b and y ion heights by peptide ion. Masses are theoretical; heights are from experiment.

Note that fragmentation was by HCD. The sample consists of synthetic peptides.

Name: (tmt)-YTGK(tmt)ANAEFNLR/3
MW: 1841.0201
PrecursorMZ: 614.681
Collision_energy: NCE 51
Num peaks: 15
175.1190 999 y1
288.2030 180 y2
393.2336 509 b1
402.2459 90 y3
454.7839 160 b4 2+
490.3025 170 b5 2+
494.2812 130 b2
547.3240 320 b6 2+
549.3143 220 y4
551.3027 120 b3
582.8425 90 b7 2+
647.3638 60 b8 2+
749.3940 70 y6
863.4370 60 y7
934.4741 60 y8

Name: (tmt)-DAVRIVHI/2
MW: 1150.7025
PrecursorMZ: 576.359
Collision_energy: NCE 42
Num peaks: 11
269.1608 999 y2
336.2055 670 b4 2+
345.1971 513 b1
368.2292 131 y3
392.7476 197 b5 2+
416.2343 381 b2
442.2818 171 b6 2+
510.8112 223 b7 2+
515.3027 408 b3
671.4038 79 b4
807.5200 434 y7

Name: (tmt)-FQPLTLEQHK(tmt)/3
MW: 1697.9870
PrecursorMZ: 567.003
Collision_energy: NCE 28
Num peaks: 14
257.1710 500 y2 2+
376.2757 833 y1
385.7216 333 y4 2+
442.2636 333 y5 2+
505.2972 500 b2
513.3347 999 y2
641.3932 333 y3
662.3666 333 b9 2+
715.4340 333 b4
770.4358 333 y4
816.4817 500 b5
929.5658 166 b6
1058.6084 333 b7
1186.6670 166 b8

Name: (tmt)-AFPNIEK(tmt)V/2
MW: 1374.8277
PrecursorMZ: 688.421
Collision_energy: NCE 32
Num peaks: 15
301.2073 629 b1
448.2757 999 b2
464.7869 80 y6 2+
475.3441 210 y2
538.3211 100 y7 2+
545.3285 10 b3
604.3867 170 y3
629.8817 350 b7 2+
659.3714 80 b4
717.4708 70 y4
772.4555 100 b5
831.5137 70 y5
901.4981 120 b6
928.5665 849 y6
1075.6349 250 y7

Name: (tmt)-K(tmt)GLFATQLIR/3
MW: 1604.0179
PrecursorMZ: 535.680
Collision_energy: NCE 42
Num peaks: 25
175.1190 999 y1
288.2030 90 y2
294.2177 120 b1 2+
322.7284 310 b2 2+
379.2704 420 b3 2+
401.2871 110 y3
452.8047 519 b4 2+
488.3232 789 b5 2+
529.3456 150 y4
538.8470 629 b6 2+
587.4281 60 b1
602.8763 669 b7 2+
630.3933 190 y5
644.4496 30 b2
659.4184 120 b8 2+
701.4304 250 y6
715.9604 50 b9 2+
757.5336 40 b3
848.4988 270 y7
904.6021 50 b4
961.5829 50 y8
975.6392 50 b5
1018.6044 230 y9
1076.6869 70 b6
1204.7454 30 b7

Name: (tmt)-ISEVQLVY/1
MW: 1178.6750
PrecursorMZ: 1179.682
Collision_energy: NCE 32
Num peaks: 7
343.2543 160 b1
430.2863 90 b2
559.3289 569 b3
658.3973 440 b4
786.4559 999 b5
899.5400 809 b6
998.6083 450 b7

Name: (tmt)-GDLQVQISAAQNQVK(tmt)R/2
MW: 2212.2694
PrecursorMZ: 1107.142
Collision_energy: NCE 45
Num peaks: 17
175.1190 130 y1
287.1917 90 b1
402.2186 999 b2
515.3027 240 b3
631.4453 20 y3
643.3613 529 b4
742.4297 140 b5
870.4882 130 b6
873.5468 20 y5
983.5723 30 b7
1001.6053 20 y6
1070.6044 20 b8
1072.6425 20 y7
1143.6796 30 y8
1212.6786 20 b10
1230.7115 60 y9
1471.8542 20 y11

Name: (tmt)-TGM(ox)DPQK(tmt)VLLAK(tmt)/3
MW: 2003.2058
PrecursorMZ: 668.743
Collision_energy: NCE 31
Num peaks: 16
331.2179 20 b1
376.2757 40 y1
447.3128 50 y2
560.3969 60 y3
565.4073 30 y6 2+
616.8391 30 b7 2+
650.3017 270 b4
666.3733 60 b8 2+
673.4810 60 y4
677.9630 999 y8 2+
722.9153 60 b9 2+
735.4764 20 y9 2+
772.5494 40 y5
779.4574 40 b10 2+
814.9760 10 b11 2+
837.5049 10 y11 2+

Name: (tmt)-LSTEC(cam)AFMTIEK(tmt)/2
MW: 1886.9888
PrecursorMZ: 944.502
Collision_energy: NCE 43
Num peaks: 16
343.2543 999 b1
376.2757 899 y1
430.2863 480 b2
505.3183 480 y2
531.3340 240 b3
618.4024 230 y3
660.3766 450 b4
719.4501 200 y4
820.4072 500 b5
850.4905 170 y5
891.4443 480 b6
997.5590 80 y6
1038.5127 310 b7
1068.5961 40 y7
1169.5532 120 b8
1270.6010 50 b9

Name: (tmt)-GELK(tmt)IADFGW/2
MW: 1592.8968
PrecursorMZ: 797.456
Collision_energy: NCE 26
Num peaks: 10
287.1917 10 b1
409.1870 10 y3
416.2343 40 b2
500.3338 70 b5 2+
529.3184 10 b3
535.8524 100 b6 2+
593.3658 999 b7 2+
666.9000 230 b8 2+
695.4108 190 b9 2+
1178.6771 10 y8

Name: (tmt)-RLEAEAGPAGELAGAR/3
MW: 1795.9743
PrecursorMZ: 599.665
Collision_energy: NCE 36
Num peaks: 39
175.1190 250 y1
193.6393 50 b1 2+
246.1561 10 y2
303.1775 120 y3
314.7026 240 b3 2+
350.2212 80 b4 2+
374.2146 280 y4
386.2713 30 b1
414.7425 749 b5 2+
421.2299 420 y9 2+
449.7407 120 y10 2+
450.2610 390 b6 2+
478.7718 809 b7 2+
487.2987 450 y5
527.2982 400 b8 2+
562.8167 420 b9 2+
591.3275 360 b10 2+
616.3413 210 y6
628.3979 70 b3
655.8488 849 b11 2+
673.3628 999 y7
699.4351 60 b4
712.3907 270 b12 2+
744.3999 769 y8
747.9093 130 b13 2+
776.4200 160 b14 2+
811.9386 80 b15 2+
828.4777 330 b5
841.4526 480 y9
898.4741 400 y10
899.5148 210 b6
956.5363 519 b7
969.5112 250 y11
1098.5538 60 y12
1124.6261 10 b9
1169.5909 90 y13
1181.6476 10 b10
1298.6335 20 y14
1310.6902 70 b11